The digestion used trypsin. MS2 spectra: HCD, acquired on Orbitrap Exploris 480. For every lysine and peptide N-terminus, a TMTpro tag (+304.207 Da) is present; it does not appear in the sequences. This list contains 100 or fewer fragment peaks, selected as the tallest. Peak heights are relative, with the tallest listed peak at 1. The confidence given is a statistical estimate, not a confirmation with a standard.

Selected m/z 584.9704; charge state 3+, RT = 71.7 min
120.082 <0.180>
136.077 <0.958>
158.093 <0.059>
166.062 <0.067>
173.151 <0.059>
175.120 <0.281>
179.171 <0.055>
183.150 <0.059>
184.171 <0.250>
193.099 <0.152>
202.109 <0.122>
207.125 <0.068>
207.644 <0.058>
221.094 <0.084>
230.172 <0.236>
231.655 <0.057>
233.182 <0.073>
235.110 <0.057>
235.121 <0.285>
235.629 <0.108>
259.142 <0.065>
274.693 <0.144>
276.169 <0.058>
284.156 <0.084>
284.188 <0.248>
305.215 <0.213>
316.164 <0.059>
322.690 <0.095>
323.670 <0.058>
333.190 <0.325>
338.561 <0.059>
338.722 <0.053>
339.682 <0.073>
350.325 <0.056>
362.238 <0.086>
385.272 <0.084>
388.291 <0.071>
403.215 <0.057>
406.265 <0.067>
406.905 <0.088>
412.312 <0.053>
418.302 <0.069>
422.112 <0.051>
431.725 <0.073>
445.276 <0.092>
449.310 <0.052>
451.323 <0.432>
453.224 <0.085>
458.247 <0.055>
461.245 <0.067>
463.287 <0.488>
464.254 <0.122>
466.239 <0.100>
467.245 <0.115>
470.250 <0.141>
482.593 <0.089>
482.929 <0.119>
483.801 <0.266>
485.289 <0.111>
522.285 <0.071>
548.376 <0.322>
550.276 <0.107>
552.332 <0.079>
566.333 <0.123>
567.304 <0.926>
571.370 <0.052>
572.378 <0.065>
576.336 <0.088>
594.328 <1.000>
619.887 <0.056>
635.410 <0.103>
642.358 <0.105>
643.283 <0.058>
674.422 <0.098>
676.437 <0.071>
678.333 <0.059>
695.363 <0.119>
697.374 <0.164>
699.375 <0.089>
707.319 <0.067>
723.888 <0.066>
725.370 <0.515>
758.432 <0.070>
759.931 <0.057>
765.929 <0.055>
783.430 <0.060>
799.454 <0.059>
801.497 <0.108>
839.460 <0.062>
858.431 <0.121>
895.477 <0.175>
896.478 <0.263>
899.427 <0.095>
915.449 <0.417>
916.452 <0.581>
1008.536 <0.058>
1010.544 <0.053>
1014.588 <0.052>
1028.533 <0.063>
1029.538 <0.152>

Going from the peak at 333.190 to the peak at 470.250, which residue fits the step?
gap=137.060; residue=histidine (H); residue mass=137.059

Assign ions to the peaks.
175.12,y1
276.17,y2
333.19,y3
470.25,y4
235.63,y4^2
567.30,y5
284.16,y5^2
695.36,y6
858.43,y7
915.45,y8
1028.53,y9
362.24,b1
463.29,b2
594.33,b3
725.37,b4
895.48,b6
158.09,y1-17
259.14,y2-17
316.16,y3-17
453.22,y4-17
550.28,y5-17
678.33,y6-17
445.28,b2-18
566.33,a3
697.37,a4
193.10,internal-GY-28
207.13,internal-PH-28
221.09,internal-GY
235.12,internal-PH
136.08,imm Y
305.22,intact tag

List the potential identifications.
GTMMIGYQPHGTR, probability 99%

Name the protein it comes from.
Cysteine sulfinic acid decarboxylase (Csad, Q9DBE0), residues 449 to 461.

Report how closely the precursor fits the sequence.
The calculated m/z is 584.9663, so the error is +6.9 ppm.

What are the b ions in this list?
b1, b2, b3, b4 and b6.